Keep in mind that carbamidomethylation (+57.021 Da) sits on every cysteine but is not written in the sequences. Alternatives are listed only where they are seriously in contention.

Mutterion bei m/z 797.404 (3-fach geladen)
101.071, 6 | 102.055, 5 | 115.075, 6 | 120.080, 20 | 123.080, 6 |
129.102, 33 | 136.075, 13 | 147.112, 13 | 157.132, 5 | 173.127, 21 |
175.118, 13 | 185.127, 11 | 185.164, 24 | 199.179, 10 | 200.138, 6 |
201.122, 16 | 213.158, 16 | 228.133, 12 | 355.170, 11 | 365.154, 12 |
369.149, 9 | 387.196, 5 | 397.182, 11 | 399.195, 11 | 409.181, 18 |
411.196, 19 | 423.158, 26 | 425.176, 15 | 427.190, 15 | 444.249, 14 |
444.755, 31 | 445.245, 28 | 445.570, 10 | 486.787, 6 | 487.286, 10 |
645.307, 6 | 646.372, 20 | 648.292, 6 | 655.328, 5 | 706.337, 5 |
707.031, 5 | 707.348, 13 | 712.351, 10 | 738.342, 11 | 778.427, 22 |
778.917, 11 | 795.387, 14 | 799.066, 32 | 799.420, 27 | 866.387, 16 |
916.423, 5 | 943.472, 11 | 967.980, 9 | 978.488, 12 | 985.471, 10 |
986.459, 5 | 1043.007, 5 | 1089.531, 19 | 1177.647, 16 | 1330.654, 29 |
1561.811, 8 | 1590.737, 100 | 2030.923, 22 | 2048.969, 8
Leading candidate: VLENAEGARTTPSVVAFTADGER - 0.90
Modified residues: none; Molecular formula: C101H164N30O37; Calculated mass: 2389.1874 Da; Neutral mass: 2389.190 Da
Ion assignments:
102.06  imm. E
120.08  imm. F
175.12  y1
185.16  a2
213.16  b2
648.29  y6
655.33  b13-NH3 2+
795.39  y15-NH3 2+
866.39  y8
967.98  y19 2+
1089.53  y21 2+
2048.97  y20

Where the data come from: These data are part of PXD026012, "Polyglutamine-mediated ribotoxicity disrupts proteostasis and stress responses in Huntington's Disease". The study covers Homo sapiens and Mus musculus. Cleaved with trypsin. The software merged each recognised isotope cluster into one peak at charge 1.